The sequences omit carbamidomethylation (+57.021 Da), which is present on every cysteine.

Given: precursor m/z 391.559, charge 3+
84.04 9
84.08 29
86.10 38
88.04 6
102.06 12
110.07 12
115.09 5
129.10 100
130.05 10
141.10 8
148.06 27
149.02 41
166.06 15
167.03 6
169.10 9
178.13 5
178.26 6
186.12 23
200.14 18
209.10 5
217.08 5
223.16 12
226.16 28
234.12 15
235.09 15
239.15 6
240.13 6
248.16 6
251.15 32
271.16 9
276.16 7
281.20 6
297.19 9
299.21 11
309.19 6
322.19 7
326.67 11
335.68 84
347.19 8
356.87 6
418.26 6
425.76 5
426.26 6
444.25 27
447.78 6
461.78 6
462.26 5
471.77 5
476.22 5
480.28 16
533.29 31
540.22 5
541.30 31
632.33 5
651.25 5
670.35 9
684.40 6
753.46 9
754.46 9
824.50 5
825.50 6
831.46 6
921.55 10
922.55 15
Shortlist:
  NVKAKIQDKE (high, 90%)
Mods: none; Elemental formula: C50H89N15O17; Calculated mass: 1171.6561 Da; Share of listed intensity explained: 21%; Observed mass: 1171.655 Da
What each peak is:
84.04 9 imm E-18
84.08 29 imm K-17
86.10 38 imm L/I
88.04 6 imm D
102.06 12 imm E
110.07 12 ?
115.09 5 ?
129.10 100 ?
130.05 10 y1-18
141.10 8 ?
148.06 27 y1
149.02 41 ?
166.06 15 ?
167.03 6 ?
169.10 9 ?
178.13 5 ?
178.26 6 ?
186.12 23 a2
200.14 18 ?
209.10 5 ?
217.08 5 ?
223.16 12 ?
226.16 28 ?
234.12 15 ?
235.09 15 ?
239.15 6 ?
240.13 6 ?
248.16 6 ?
251.15 32 ?
271.16 9 ?
276.16 7 y2
281.20 6 ?
297.19 9 ?
299.21 11 ?
309.19 6 ?
322.19 7 ?
326.67 11 ?
335.68 84 ?
347.19 8 ?
356.87 6 ?
418.26 6 ?
425.76 5 ?
426.26 6 ?
444.25 27 ?
447.78 6 ?
461.78 6 ?
462.26 5 ?
471.77 5 y8-17^2+
476.22 5 ?
480.28 16 y8^2+
533.29 31 ?
540.22 5 ?
541.30 31 ?
632.33 5 y5
651.25 5 ?
670.35 9 ?
684.40 6 ?
753.46 9 ?
754.46 9 ?
824.50 5 ?
825.50 6 ?
831.46 6 y7
921.55 10 ?
922.55 15 ?

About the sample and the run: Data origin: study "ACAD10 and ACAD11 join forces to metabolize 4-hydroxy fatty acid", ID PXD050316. Sample: Homo sapiens. Sample conditions: material: cell lysate affinity pull-down; extract: anti-HA pull-down. Proteins were cut into peptides with Glu-C. The peptide ions were fragmented by HCD; the mass spectrometer was Orbitrap Fusion Lumos.